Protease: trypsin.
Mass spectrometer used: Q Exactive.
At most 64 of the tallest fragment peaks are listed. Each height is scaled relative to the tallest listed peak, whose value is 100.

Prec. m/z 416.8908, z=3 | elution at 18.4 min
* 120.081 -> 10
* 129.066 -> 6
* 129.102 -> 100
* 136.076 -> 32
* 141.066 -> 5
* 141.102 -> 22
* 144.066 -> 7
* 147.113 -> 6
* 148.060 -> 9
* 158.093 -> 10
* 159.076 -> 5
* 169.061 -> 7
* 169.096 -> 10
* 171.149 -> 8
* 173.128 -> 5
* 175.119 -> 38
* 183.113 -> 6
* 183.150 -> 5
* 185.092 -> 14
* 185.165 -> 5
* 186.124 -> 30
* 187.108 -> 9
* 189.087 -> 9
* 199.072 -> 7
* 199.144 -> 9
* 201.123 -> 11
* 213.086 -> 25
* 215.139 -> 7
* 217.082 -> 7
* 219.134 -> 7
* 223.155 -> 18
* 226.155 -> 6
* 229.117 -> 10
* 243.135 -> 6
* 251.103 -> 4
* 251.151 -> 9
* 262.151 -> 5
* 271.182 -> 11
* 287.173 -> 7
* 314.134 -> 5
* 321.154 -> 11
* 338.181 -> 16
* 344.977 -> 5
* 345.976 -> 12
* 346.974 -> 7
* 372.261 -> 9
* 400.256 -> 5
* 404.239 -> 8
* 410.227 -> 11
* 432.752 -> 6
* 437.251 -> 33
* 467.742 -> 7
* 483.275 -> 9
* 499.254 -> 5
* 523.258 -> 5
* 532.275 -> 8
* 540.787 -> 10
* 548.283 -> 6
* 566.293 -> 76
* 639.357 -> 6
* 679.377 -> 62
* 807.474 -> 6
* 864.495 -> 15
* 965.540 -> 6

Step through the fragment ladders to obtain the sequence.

The precursor ion (m/z 416.8908, charge 3+) has a neutral mass of 1247.651 Da.

In the y series, reading runs from the C-terminus and begins at water plus a proton (19.018):
y1 175.119: +156.101 = R
y2 338.181: +163.062 = Y
y3 437.251: +99.070 = V
y4 566.293: +129.042 = E
y5 679.377: +113.084 = L/I
y6 807.474: +128.097 = K
y7 864.495: +57.021 = G
y8 965.540: +101.045 = T
Between the last y ion and the whole peptide (MH+): 283.12 = a gap consistent with P + W

Reading, N- to C-terminus: [283.12 Da]TGKLEVYR (unresolved stretches are given as masses). Any L could be I.

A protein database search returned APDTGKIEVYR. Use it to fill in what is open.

APD weighs 283.117, for the gap of 283.12.
Total: 1247.651 Da calculated, 1247.651 Da from the precursor.

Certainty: 99%
Fragment matches: 175.119 y1; 338.181 y2; 437.251 y3; 566.293 y4; 679.377 y5; 807.474 y6; 404.239 y6^2+; 864.495 y7; 432.752 y7^2+; 965.540 y8; 483.275 y8^2+; 540.787 y9^2+; 169.096 b2; 158.093 y1-NH3; 321.154 y2-NH3; 548.283 y4-H2O; 532.275 y9-NH3^2+; 141.102 a2; 141.066 int. TG-H2O; 159.076 int. TG; 185.092 int. PD-CO; 186.124 int. GK; 189.087 int. DT-CO; 199.072 int. DT-H2O; 201.123 int. EV-CO; 213.086 int. PD; 215.139 int. IE-CO; 217.082 int. DT; 229.117 int. EV; 243.135 int. IE; 287.173 int. TGK; 314.134 int. PDT; 400.256 int. TGKI; 499.254 int. PDTGK; 136.076 Y immonium